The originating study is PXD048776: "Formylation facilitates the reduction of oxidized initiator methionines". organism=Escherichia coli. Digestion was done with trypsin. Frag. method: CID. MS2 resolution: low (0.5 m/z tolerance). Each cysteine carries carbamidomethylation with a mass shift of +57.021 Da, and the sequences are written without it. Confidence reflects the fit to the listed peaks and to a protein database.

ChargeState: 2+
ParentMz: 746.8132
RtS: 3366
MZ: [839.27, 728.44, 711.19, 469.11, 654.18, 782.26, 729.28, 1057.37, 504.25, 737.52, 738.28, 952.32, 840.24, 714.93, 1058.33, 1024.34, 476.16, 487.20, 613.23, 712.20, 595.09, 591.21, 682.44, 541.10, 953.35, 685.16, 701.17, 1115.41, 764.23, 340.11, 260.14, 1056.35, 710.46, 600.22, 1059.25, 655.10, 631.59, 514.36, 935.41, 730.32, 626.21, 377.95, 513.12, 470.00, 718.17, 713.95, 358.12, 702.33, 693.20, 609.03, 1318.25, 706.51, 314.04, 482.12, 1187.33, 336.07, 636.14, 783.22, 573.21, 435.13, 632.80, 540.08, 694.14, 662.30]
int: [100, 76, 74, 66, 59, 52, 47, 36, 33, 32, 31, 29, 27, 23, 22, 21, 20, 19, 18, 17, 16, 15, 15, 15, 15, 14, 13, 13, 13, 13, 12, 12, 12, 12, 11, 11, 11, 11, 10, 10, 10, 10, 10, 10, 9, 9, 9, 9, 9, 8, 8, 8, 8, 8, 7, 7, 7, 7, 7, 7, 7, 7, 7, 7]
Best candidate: DDM(+15.99)YLGAGNAYMR
Confidence: near certain
Molecular formula: C62H93N17O22S2; Precursor error: -0.3 ppm; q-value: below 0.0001; Order taken from the database: D1-M3, A7-N9, M12-R13
Marked peaks: 377.95: b3, 469.11: y3, 470.00: y3 isotope, 513.12: a4, 540.08: y4, 541.10: b4, 626.21: a5, 636.14: b5-H2O, 654.18: b5 or y5, 693.20: b6-H2O, 711.19: y6 or b6, 737.52: parent-H2O 2+, 764.23: b7-H2O, 782.26: y7, 783.22: y7 isotope, 839.27: y8, 840.24: y8 isotope, 952.32: y9, 1024.34: b10, 1115.41: y10, 1187.33: b11